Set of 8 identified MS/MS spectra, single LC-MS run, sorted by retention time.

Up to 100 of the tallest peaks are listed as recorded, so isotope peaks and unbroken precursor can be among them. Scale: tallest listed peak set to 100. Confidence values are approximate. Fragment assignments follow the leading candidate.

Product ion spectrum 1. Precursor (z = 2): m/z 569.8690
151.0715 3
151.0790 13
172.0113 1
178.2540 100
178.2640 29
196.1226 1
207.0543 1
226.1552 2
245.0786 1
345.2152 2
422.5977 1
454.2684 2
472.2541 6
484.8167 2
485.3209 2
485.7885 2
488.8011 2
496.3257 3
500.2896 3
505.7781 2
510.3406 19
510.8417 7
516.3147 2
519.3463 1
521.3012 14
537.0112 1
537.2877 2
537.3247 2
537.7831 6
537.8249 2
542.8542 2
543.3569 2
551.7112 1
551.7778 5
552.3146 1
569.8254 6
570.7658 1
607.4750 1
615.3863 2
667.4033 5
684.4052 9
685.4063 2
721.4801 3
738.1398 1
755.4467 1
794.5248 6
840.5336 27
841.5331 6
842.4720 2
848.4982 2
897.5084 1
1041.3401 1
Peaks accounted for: 345.2152 y3 | 615.3863 y6 | 840.5336 y8 | 484.8167 y9 2+ | 794.5248 b8 | 510.3406 b10 2+ | 485.3209 y9 2+ isotope | 510.8417 b10 2+ isotope | 841.5331 y8 isotope
Interpretation: AVKPKAAKPKT (firm)
Modified residues: none
Chemical formula: C52H95N15O13
Monoisotopic mass: 1137.7234 Da
Intensity explained: 22%

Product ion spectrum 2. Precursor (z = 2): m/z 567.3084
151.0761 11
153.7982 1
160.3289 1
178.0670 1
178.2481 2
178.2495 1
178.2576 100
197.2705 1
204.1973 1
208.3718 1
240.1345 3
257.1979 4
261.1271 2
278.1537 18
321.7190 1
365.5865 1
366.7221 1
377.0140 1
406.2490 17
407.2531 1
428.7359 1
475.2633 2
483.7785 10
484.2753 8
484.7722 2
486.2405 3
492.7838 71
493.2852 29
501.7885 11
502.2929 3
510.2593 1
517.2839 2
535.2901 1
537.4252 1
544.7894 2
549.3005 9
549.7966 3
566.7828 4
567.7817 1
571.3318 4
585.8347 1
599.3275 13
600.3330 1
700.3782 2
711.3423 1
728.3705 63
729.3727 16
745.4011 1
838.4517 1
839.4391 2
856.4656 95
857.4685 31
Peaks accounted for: 278.1537 y2 | 406.2490 y3 | 535.2901 y4 | 486.2405 b4 | 599.3275 b5 | 728.3705 b6 | 856.4656 b7 | 428.7359 b7 2+ | 492.7838 b8 2+ | 261.1271 y2-NH3 | 517.2839 y4-H2O | 711.3423 b6-NH3 | 838.4517 b7-H2O | 839.4391 b7-NH3 | 483.7785 b8-H2O 2+ | 571.3318 a5 | 700.3782 a6 | 257.1979 internal KK | 407.2531 y3 isotope | 484.2753 b8-H2O 2+ isotope | 484.7722 b8-H2O 2+ 2nd isotope | 493.2852 b8 2+ isotope | 600.3330 b5 isotope | 729.3727 b6 isotope | 857.4685 b7 isotope
Interpretation: SRQNIEKKM (firm)
Modified residues: none
Chemical formula: C46H84N16O15S
Monoisotopic mass: 1132.6023 Da
Intensity explained: 71%

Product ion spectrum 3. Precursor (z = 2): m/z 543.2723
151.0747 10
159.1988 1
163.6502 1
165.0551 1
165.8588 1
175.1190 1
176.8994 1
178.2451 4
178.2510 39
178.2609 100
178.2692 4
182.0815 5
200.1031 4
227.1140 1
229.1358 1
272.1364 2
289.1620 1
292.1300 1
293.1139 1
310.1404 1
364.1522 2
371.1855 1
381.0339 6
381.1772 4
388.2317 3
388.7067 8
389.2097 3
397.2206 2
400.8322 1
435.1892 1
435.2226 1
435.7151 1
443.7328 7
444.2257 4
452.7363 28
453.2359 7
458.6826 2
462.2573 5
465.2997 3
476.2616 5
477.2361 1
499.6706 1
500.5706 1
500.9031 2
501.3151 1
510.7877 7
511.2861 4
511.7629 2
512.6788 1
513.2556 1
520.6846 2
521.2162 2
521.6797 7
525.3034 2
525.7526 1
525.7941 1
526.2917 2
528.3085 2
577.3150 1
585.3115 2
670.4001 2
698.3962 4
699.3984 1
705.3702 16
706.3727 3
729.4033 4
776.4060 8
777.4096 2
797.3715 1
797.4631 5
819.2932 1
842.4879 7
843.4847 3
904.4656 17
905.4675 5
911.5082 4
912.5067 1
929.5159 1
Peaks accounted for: 182.0815 y1 | 310.1404 y2 | 381.1772 y3 | 476.2616 b4 | 577.3150 b5 | 289.1620 b5 2+ | 705.3702 b6 | 776.4060 b7 | 388.7067 b7 2+ | 904.4656 b8 | 452.7363 b8 2+ | 292.1300 y2-H2O | 293.1139 y2-NH3 | 364.1522 y3-NH3 | 443.7328 b8-H2O 2+ | 444.2257 b8-NH3 2+ | 389.2097 b7 2+ isotope | 453.2359 b8 2+ isotope | 706.3727 b6 isotope | 777.4096 b7 isotope | 905.4675 b8 isotope
Interpretation: HPIQTQAQY (firm)
Modified residues: none
Chemical formula: C48H72N14O15
Monoisotopic mass: 1084.5302 Da
Intensity explained: 32%

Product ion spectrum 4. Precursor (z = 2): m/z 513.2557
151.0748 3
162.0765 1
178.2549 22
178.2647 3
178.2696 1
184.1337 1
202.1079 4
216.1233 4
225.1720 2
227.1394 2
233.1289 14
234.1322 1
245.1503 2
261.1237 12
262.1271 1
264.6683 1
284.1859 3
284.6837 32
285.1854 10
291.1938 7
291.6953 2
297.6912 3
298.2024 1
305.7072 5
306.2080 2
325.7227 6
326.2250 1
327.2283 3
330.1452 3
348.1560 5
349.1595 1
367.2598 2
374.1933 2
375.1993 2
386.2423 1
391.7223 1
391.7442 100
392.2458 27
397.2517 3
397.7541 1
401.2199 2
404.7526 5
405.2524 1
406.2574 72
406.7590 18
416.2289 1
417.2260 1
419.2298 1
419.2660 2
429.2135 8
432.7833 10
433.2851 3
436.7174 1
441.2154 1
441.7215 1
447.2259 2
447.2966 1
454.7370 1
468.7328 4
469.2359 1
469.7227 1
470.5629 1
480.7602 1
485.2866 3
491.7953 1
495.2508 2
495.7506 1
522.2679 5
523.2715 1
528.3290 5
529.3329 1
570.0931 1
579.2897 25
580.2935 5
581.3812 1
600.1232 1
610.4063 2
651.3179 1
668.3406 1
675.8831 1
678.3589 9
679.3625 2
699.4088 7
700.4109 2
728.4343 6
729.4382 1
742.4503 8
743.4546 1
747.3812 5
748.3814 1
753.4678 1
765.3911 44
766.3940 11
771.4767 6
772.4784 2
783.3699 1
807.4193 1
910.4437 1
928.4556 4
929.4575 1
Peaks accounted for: 522.2679 y4 | 579.2897 y5 | 678.3589 y6 | 765.3911 y7 | 928.4556 y8 | 261.1237 b2 | 348.1560 b3 | 447.2259 b4 | 651.3179 b6 | 807.4193 b7 | 468.7328 b8 2+ | 747.3812 y7-H2O | 374.1933 y7-H2O 2+ | 910.4437 y8-H2O | 330.1452 b3-H2O | 429.2135 b4-H2O | 233.1289 a2 | 419.2298 a4 | 234.1322 a2 isotope | 262.1271 b2 isotope | 349.1595 b3 isotope | 469.2359 b8 2+ isotope | 523.2715 y4 isotope | 580.2935 y5 isotope | 679.3625 y6 isotope | 748.3814 y7-H2O isotope | 766.3940 y7 isotope | 929.4575 y8 isotope
Interpretation: PYSVGFREA (firm)
Modified residues: none
Chemical formula: C47H68N12O14
Monoisotopic mass: 1024.4978 Da
Intensity explained: 29%

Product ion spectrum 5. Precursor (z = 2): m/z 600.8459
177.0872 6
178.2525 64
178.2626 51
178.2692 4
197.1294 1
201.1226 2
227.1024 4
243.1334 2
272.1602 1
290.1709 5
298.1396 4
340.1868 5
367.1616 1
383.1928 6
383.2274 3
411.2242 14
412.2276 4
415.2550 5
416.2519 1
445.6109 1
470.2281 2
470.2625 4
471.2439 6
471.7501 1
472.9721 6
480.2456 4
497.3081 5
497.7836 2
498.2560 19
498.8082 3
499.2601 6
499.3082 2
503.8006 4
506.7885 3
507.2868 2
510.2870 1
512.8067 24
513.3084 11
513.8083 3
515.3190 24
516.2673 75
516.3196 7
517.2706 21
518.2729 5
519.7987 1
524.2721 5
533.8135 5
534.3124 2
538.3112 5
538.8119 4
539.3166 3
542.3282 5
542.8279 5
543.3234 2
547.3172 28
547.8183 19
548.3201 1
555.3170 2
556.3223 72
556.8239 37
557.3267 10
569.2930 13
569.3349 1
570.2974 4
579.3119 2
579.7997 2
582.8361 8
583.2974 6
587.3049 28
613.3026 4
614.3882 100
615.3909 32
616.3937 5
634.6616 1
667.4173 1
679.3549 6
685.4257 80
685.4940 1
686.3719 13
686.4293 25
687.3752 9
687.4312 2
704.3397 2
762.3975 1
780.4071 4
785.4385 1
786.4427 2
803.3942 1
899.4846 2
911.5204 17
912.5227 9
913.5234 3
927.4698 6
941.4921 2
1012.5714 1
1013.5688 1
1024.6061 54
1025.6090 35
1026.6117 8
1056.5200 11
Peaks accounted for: 177.0872 y2 | 290.1709 y3 | 516.2673 y5 | 587.3049 y6 | 686.3719 y7 | 785.4385 y8 | 416.2519 b4 | 515.3190 b5 | 614.3882 b6 | 685.4257 b7 | 911.5204 b9 | 1024.6061 b10 | 512.8067 b10 2+ | 556.3223 b11 2+ | 272.1602 y3-H2O | 498.2560 y5-H2O | 569.2930 y6-H2O | 497.3081 b5-H2O | 667.4173 b7-H2O | 383.2274 b8-NH3 2+ | 503.8006 b10-H2O 2+ | 547.3172 b11-H2O 2+ | 201.1226 internal VT | 227.1024 internal PE | 243.1334 internal EL | 298.1396 internal APE | 340.1868 internal PEL | 411.2242 internal APEL | 412.2276 internal APEL isotope | 499.2601 y5-H2O isotope | 513.3084 b10 2+ isotope | 513.8083 b10 2+ 2nd isotope | 516.3196 b5 isotope | 517.2706 y5 isotope | 518.2729 y5 2nd isotope | 547.8183 b11-H2O 2+ isotope | 548.3201 b11-H2O 2+ 2nd isotope | 556.8239 b11 2+ isotope | 557.3267 b11 2+ 2nd isotope | 570.2974 y6-H2O isotope | 615.3909 b6 isotope | 616.3937 b6 2nd isotope | 686.4293 b7 isotope | 687.3752 y7 isotope | 687.4312 b7 2nd isotope | 912.5227 b9 isotope | 913.5234 b9 2nd isotope | 1025.6090 b10 isotope | 1026.6117 b10 2nd isotope
Interpretation: KSVTVVAPELSA (firm)
Modified residues: none
Chemical formula: C53H93N13O18
Monoisotopic mass: 1199.6762 Da
Intensity explained: 76%

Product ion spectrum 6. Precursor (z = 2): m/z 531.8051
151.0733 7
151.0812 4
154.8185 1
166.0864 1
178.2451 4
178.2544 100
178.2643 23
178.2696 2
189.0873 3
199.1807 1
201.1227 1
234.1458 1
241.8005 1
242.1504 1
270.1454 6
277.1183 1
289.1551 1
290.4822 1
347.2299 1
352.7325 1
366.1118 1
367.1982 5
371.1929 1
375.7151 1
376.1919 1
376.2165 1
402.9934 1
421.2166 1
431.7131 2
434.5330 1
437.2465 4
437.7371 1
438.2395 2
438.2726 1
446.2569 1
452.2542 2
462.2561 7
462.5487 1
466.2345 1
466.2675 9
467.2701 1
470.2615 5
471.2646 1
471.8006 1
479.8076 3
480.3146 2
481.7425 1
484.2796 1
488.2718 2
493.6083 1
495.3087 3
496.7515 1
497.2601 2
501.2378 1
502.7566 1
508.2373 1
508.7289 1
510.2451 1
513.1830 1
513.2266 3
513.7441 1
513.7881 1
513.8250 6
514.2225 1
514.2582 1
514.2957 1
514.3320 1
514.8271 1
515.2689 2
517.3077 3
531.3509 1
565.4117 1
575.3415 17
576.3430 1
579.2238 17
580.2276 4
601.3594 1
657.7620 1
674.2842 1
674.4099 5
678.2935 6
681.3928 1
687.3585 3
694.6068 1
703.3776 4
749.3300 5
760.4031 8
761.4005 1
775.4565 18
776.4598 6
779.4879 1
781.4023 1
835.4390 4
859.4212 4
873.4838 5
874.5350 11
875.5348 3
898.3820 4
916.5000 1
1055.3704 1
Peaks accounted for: 234.1458 y2 | 347.2299 y3 | 462.2561 y4 | 575.3415 y5 | 674.4099 y6 | 775.4565 y7 | 874.5350 y8 | 189.0873 b2 | 488.2718 b5 | 601.3594 b6 | 916.5000 b9 | 270.1454 b3-H2O | 371.1929 b4-H2O | 470.2615 b5-H2O | 471.2646 b5-H2O isotope | 576.3430 y5 isotope | 776.4598 y7 isotope | 875.5348 y8 isotope
Interpretation: STVTVLDLSK (firm)
Modified residues: none
Chemical formula: C46H83N11O17
Monoisotopic mass: 1061.5968 Da
Intensity explained: 23%

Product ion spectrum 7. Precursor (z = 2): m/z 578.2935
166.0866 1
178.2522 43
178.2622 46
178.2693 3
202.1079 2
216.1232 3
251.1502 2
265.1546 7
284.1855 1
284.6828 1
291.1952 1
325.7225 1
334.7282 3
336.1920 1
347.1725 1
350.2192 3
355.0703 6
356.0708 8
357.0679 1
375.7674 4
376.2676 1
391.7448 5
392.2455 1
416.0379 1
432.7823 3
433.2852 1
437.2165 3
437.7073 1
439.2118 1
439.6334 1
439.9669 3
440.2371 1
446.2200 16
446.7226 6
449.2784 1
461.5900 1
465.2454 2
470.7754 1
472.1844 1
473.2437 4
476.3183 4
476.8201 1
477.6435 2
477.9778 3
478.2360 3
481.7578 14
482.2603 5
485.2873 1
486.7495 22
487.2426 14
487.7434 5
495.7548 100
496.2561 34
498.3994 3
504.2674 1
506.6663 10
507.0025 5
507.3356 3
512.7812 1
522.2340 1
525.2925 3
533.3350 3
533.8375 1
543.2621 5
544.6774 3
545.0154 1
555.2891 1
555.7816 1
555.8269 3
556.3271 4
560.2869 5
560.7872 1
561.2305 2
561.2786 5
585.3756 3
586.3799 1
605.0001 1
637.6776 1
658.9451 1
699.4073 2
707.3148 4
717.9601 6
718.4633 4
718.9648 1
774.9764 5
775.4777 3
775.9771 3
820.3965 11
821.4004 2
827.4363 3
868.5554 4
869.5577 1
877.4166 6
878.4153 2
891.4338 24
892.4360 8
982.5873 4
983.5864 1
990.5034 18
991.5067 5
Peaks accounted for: 166.0866 y1 | 265.1546 y2 | 336.1920 y3 | 449.2784 y4 | 522.2340 b4 | 707.3148 b6 | 820.3965 b7 | 891.4338 b8 | 446.2200 b8 2+ | 990.5034 b9 | 495.7548 b9 2+ | 437.2165 b8-H2O 2+ | 437.7073 b8-NH3 2+ | 486.7495 b9-H2O 2+ | 487.2426 b9-NH3 2+ | 446.7226 b8 2+ isotope | 487.7434 b9-NH3 2+ isotope | 496.2561 b9 2+ isotope | 821.4004 b7 isotope | 892.4360 b8 isotope | 991.5067 b9 isotope
Interpretation: SRYDGQIAVF (firm)
Modified residues: none
Chemical formula: C52H78N14O16
Monoisotopic mass: 1154.5720 Da
Intensity explained: 49%

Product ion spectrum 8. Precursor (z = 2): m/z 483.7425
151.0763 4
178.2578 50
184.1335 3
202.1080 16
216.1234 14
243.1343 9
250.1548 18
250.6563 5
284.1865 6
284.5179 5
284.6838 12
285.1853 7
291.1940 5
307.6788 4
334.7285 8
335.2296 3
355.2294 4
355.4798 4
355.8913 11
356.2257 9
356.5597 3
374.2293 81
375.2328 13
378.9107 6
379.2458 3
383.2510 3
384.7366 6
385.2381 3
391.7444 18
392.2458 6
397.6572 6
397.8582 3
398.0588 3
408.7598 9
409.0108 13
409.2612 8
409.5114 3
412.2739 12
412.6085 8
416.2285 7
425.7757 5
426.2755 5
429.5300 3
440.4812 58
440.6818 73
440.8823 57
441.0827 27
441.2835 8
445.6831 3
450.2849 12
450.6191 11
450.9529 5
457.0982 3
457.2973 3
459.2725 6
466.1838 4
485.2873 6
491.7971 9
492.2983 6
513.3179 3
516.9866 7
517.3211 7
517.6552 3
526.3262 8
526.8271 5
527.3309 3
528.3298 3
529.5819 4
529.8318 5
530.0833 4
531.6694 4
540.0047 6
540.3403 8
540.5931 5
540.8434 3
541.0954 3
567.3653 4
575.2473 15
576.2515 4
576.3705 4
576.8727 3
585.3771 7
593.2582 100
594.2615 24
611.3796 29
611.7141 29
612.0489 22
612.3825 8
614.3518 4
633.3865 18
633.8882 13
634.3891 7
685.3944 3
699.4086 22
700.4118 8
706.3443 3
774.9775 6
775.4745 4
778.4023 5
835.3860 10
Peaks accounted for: 374.2293 y3 | 778.4023 y7 | 593.2582 b6 | 706.3443 b7 | 835.3860 b8 | 243.1343 y2-H2O | 575.2473 b6-H2O | 375.2328 y3 isotope | 576.2515 b6-H2O isotope | 594.2615 b6 isotope
Interpretation: STPSGYLEL (firm)
Modified residues: none
Chemical formula: C43H67N9O16
Monoisotopic mass: 965.4706 Da
Intensity explained: 23%

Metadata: Sample organism: Homo sapiens. Immunopeptidomics atlas of medulloblastoma: HLA class I and class II peptides were immunoprecipitated from tumors of patients and sequenced by LC-MS/MS to find tumor-associated antigens, compared against a benign immunopeptidome database and integrated with transcriptomic and epigenetic data. Each tumor gives HLA class I and, for some, class II eluates, often with repeated injections. Experimental condition: material: brain tumor tissue; clinical group: medulloblastoma; extract: HLA class I immunoprecipitation (W6/32). No protease step here; the peptides were measured undigested. These are CID spectra acquired on Orbitrap Fusion Lumos.